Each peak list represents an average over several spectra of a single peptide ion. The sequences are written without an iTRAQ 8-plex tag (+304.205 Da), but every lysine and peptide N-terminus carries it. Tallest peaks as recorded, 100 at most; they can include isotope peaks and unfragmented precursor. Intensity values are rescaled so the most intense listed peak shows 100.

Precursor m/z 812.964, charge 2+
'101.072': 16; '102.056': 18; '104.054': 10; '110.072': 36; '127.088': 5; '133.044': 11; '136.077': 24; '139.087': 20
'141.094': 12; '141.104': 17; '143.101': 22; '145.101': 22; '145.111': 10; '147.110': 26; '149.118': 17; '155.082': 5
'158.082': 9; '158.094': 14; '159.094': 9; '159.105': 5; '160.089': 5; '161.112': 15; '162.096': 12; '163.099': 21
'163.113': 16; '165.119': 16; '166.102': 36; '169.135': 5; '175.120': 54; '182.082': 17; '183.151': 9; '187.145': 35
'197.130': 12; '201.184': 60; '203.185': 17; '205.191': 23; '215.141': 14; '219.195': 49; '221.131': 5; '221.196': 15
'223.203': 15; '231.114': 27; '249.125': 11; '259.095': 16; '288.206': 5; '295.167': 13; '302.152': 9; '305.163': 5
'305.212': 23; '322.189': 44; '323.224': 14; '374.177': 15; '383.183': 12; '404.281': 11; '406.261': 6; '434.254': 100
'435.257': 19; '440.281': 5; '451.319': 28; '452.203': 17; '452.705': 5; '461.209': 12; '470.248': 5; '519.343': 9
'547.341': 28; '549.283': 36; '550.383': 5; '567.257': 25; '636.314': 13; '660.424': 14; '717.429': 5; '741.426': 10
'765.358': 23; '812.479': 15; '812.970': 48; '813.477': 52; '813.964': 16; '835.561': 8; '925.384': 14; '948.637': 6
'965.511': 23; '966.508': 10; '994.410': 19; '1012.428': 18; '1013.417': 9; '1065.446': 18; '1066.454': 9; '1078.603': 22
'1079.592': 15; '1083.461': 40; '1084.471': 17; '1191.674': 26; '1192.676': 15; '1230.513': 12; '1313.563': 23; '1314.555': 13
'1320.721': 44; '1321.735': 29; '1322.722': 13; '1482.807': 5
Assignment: EILGATATLEFR (near certain)
Modifications: only the fixed ones
Elemental formula: C66[13C]7H121N18[15N]O22
Explained intensity: 29%
Organism: Escherichia coli
Residues whose order the peaks leave open: G4-E10
Annotated peaks: {"175.12": "y1 +R", "322.19": "y2 +F", "965.51": "y9", "1078.60": "y10 +L", "1191.67": "y11 +I", "434.25": "b1 +E", "547.34": "b2 +I", "660.42": "b3 +L", "158.09": "y1-17", "305.16": "y2-17", "406.26": "a1", "519.34": "a2", "812.97": "p(2+)", "102.06": "immonium E", "305.21": "whole tag", "435.26": "b1 M+1", "813.48": "p(2+) M+1", "966.51": "y9 M+1", "1079.59": "y10 M+1", "1192.68": "y11 M+1"}

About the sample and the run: Biological source: Escherichia coli. Note that fragmentation was by HCD.